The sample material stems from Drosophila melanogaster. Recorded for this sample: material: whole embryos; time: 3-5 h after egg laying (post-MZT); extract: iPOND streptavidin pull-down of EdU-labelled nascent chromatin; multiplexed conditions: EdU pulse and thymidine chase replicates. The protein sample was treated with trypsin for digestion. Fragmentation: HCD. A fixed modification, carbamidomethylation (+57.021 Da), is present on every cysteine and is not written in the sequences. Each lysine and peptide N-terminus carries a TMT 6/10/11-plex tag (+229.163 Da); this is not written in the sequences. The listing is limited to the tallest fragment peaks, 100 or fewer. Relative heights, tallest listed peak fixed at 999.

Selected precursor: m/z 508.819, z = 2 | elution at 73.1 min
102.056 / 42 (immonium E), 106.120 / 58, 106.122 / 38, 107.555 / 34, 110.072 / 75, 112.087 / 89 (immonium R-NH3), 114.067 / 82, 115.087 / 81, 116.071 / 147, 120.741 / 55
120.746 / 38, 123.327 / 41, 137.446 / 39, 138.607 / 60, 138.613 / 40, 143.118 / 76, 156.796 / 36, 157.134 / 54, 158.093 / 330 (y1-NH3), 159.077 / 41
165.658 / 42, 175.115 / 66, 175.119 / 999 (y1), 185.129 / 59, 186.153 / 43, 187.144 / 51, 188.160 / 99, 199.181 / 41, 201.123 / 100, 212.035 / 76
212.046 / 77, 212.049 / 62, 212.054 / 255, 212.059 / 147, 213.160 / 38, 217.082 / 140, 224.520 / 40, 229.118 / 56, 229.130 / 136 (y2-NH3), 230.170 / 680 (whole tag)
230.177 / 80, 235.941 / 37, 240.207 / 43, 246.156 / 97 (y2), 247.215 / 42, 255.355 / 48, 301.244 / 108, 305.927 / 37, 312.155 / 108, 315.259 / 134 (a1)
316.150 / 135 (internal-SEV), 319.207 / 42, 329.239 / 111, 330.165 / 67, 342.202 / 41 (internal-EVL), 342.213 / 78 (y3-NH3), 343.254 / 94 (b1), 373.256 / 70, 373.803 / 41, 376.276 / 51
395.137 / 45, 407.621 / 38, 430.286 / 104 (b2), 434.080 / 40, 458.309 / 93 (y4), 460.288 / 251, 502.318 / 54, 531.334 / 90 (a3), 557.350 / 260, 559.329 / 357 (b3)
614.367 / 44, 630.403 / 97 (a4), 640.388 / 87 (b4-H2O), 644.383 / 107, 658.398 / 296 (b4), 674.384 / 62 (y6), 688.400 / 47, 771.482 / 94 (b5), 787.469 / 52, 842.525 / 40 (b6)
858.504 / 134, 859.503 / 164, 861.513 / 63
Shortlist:
- LSEVLAR (prob. 0.90)
Mods: only the fixed ones
Formula: C42[13C]4H82N11[15N]O13
Intensity explained: 48%
Bonds covered: 6 of 6
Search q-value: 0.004
Protein match: Mlh1, isoform A (Mlh1, A1Z7C1)
Protein's organism: Drosophila melanogaster